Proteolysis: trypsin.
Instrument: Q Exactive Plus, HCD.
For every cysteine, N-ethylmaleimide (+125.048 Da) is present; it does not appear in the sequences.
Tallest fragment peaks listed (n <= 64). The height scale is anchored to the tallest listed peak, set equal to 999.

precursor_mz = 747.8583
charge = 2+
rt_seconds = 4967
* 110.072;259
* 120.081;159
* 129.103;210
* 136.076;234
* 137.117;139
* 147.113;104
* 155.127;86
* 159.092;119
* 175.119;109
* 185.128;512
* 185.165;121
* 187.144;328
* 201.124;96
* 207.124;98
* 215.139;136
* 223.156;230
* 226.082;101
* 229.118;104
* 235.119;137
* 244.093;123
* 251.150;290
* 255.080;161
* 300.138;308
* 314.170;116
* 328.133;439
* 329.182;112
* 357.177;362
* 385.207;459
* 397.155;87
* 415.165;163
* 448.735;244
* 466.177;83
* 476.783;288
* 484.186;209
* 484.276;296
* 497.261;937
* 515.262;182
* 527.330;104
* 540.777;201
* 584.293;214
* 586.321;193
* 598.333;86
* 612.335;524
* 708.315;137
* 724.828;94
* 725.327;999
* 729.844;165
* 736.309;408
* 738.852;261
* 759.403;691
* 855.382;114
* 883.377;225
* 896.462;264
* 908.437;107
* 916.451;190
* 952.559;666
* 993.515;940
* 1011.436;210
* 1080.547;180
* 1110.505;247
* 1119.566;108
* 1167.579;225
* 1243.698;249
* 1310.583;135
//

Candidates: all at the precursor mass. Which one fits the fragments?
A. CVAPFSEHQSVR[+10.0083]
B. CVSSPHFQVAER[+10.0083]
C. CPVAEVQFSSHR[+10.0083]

Pick B, CVSSPHFQVAER[+10.0083].

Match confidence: secure, 99%
Fragment annotation:
185.128	y1
314.170	y2
385.207	y3
484.276	y4
612.335	y5
759.403	y6
896.462	y7
448.735	y7^2+
993.515	y8
497.261	y8^2+
1080.547	y9
540.777	y9^2+
1167.579	y10
584.293	y10^2+
328.133	b2
415.165	b3
736.309	b6
883.377	b7
1011.436	b8
1110.505	b9
1310.583	b11
397.155	b3-H2O
484.186	b4-H2O
300.138	a2
708.315	a6
855.382	a7
738.852	precursor-H2O^2+
207.124	internal PH-CO
235.119	internal PH
110.072	immonium H
120.081	immonium F